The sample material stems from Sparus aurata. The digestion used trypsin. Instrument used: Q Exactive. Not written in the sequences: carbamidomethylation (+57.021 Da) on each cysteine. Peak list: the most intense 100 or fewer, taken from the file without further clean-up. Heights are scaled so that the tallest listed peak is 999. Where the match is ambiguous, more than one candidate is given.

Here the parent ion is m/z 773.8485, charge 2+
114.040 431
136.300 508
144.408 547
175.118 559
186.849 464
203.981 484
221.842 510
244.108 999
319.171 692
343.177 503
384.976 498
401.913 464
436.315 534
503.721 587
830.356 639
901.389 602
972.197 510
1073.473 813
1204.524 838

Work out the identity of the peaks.
175.12 y1 +R | 319.17 y3 +SG | 830.36 y7 | 901.39 y8 +A | 1073.47 y10 +TA | 1204.52 y11 +M | 244.11 b2 +GW | 343.18 b3 +V

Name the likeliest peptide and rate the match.
GWVMTAAHCVDSGR - 0.99

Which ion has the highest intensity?
For m/z 244.108, the assignment is b2: the first 2 residues (GW), charge 1+.

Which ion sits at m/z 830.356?
That peak, m/z 830.356, is y7: the last 7 residues (HCVDSGR), charge 1+.

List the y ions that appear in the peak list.
y1, y3, y7, y8, y10 and y11.

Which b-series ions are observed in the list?
b2 and b3.